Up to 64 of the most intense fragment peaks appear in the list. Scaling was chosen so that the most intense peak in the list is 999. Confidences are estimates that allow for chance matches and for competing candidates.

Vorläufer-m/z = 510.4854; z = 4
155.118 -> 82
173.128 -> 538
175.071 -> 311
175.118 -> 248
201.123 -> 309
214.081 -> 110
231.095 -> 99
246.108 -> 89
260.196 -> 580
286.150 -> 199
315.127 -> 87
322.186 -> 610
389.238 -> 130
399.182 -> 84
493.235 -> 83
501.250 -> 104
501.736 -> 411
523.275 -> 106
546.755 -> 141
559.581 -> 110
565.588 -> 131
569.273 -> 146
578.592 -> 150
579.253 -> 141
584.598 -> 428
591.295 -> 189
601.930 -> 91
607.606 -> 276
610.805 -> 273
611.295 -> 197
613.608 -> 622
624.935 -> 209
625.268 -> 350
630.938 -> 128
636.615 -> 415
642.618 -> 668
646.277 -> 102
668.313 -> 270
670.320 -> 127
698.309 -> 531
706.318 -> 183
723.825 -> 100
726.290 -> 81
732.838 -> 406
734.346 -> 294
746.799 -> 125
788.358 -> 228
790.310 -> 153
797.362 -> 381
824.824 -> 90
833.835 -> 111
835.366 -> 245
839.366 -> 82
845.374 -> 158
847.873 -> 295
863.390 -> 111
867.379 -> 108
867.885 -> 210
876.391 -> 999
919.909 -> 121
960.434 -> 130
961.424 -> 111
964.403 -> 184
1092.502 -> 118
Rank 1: LSSGTEEDKKEEDSDEIK
Match confidence: very strong
PTMs: none; Molecular formula: C82H135N21O39; Matched intensity: 57%; Cleavages seen: 15 of 17; Order not fixed by the main ion series: S14-D15, I17-K18
Interpreted peaks:
155.118 -> 82 "unassigned"
173.128 -> 538 "a2"
175.071 -> 311 "SS internal"
175.118 -> 248 "unassigned"
201.123 -> 309 "b2"
214.081 -> 110 "unassigned"
231.095 -> 99 "TE internal"
246.108 -> 89 "SGT internal"
260.196 -> 580 "y2"
286.150 -> 199 "unassigned"
315.127 -> 87 "unassigned"
322.186 -> 610 "unassigned"
389.238 -> 130 "y3"
399.182 -> 84 "unassigned"
493.235 -> 83 "unassigned"
501.250 -> 104 "unassigned"
501.736 -> 411 "unassigned"
523.275 -> 106 "unassigned"
546.755 -> 141 "y9(2+)"
559.581 -> 110 "unassigned"
565.588 -> 131 "y14(3+)"
569.273 -> 146 "unassigned"
578.592 -> 150 "unassigned"
579.253 -> 141 "unassigned"
584.598 -> 428 "y15(3+)"
591.295 -> 189 "y5"
601.930 -> 91 "unassigned"
607.606 -> 276 "unassigned"
610.805 -> 273 "y10(2+)"
611.295 -> 197 "unassigned"
613.608 -> 622 "y16(3+)"
624.935 -> 209 "unassigned"
625.268 -> 350 "unassigned"
630.938 -> 128 "unassigned"
636.615 -> 415 "unassigned"
642.618 -> 668 "y17(3+)"
646.277 -> 102 "unassigned"
668.313 -> 270 "y11(2+)"
670.320 -> 127 "unassigned"
698.309 -> 531 "unassigned"
706.318 -> 183 "y6"
723.825 -> 100 "y12-H2O(2+)"
726.290 -> 81 "unassigned"
732.838 -> 406 "y12(2+)"
734.346 -> 294 "unassigned"
746.799 -> 125 "unassigned"
788.358 -> 228 "y13-H2O(2+)"
790.310 -> 153 "unassigned"
797.362 -> 381 "y13(2+)"
824.824 -> 90 "unassigned"
833.835 -> 111 "unassigned"
835.366 -> 245 "y7"
839.366 -> 82 "y14-NH3(2+)"
845.374 -> 158 "unassigned"
847.873 -> 295 "y14(2+)"
863.390 -> 111 "unassigned"
867.379 -> 108 "y15-H2O(2+)"
867.885 -> 210 "y15-NH3(2+)"
876.391 -> 999 "y15(2+)"
919.909 -> 121 "y16(2+)"
960.434 -> 130 "unassigned"
961.424 -> 111 "unassigned"
964.403 -> 184 "y8"
1092.502 -> 118 "y9"

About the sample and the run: The sample material stems from Cricetulus griseus. Recorded for this sample: strain: CHO-K1 (monoclonal antibody producing); material: cells; medium: SFM-II; treatment: temperature shift to 31 °C. Digested with trypsin. The measurements used Orbitrap Eclipse as the mass spectrometer and HCD for fragmentation.